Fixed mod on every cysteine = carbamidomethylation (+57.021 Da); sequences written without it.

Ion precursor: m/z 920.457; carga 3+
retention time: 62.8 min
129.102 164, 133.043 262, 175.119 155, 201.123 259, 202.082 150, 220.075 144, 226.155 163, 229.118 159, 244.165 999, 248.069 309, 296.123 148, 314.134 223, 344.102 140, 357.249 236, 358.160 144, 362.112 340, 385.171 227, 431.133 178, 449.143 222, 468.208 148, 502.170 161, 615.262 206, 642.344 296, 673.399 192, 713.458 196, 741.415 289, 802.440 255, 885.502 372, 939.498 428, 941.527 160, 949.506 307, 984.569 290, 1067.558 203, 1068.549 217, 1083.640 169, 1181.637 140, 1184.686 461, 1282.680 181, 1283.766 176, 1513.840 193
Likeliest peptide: CSNSAGVGEPSEATEVTVVGDKLDIPK (very high, 99%)
Bond coverage: 12 of 26; Source protein: Myomesin-1 (MYOM1, P52179); Location: 714-740; Neutral mass: 2758.349 Da; Order taken from the database: C1-S2, A5-E9, P10-A13, T14-V16, G20-D21, K22-D24, P26-K27
Explained peaks: 244.17 y2 +PK | 357.25 y3 +I | 713.46 y6 +KLD | 885.50 y8 +GD | 984.57 y9 +V | 1083.64 y10 +V | 1184.69 y11 +T | 1513.84 y14 +TEV | 949.51 y18²⁺ | 248.07 b2 +CS | 362.11 b3 +N | 449.14 b4 +S | 129.10 y1-H2O | 226.16 y2-H2O | 344.10 b3-H2O | 431.13 b4-H2O | 502.17 b5-H2O | 133.04 a1 | 220.08 a2 | 201.12 internal VT | 202.08 internal SN | 229.12 internal EV | 296.12 internal EPS-H2O | 314.13 internal EPS | 385.17 internal PSEA | 615.26 internal PSEATE

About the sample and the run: Origin (species): Homo sapiens. Sample details: clinical group: histologically normal; time: adult; material: heart; extract: SDS-PAGE gel protein fractionation; method: gel fractionation, LTQ Orbitrap Elite; fraction: 08. For digestion, trypsin was used. Fragment ions were generated by HCD.